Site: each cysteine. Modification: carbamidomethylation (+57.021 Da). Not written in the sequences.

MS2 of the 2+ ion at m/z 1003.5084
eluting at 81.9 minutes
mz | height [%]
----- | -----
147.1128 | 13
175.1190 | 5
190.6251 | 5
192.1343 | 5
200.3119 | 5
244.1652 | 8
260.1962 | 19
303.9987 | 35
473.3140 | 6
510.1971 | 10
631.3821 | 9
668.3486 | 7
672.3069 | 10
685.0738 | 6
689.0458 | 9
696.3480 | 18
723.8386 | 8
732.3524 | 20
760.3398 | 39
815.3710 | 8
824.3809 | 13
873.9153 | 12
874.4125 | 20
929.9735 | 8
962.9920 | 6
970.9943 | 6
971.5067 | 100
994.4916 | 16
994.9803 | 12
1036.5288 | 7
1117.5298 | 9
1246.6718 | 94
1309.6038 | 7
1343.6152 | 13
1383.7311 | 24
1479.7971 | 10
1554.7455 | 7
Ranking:
#1 FSQM[+15.9949]LHPIFEEASNVIK [near certain, 99%]
Calculated monoisotopic mass: 2004.9979 Da; Mass error: +2.2 ppm; Source protein: Endoplasmic reticulum resident protein 44 (ERP44, Q3T0L2); Measured neutral mass: 2005.002 Da
Interpreted peaks: 147.11 (y1), 260.20 (y2), 473.31 (y4), 510.20 (b4), 631.38 (y6), 696.35 (b6-CH4SO), 723.84 (b12^2), 732.35 (a6), 760.34 (b6), 815.37 (b14-H2O^2), 824.38 (b14^2), 873.92 (b15^2), 874.41 (b15^2 iso1), 929.97 (y16^2), 971.51 (precursor-CH4SO^2), 994.49 (precursor-H2O^2), 994.98 (precursor-NH3^2), 1036.53 (y9), 1117.53 (b9), 1246.67 (y11), 1383.73 (y12), 1479.80 (y13-NH3)

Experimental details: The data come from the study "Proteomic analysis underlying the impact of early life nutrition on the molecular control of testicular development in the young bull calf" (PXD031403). Organism(s): Bos taurus. Sample conditions: material: testes parenchyma. Peptides were generated by digestion with trypsin. Instrument = Q Exactive; fragmentation = HCD.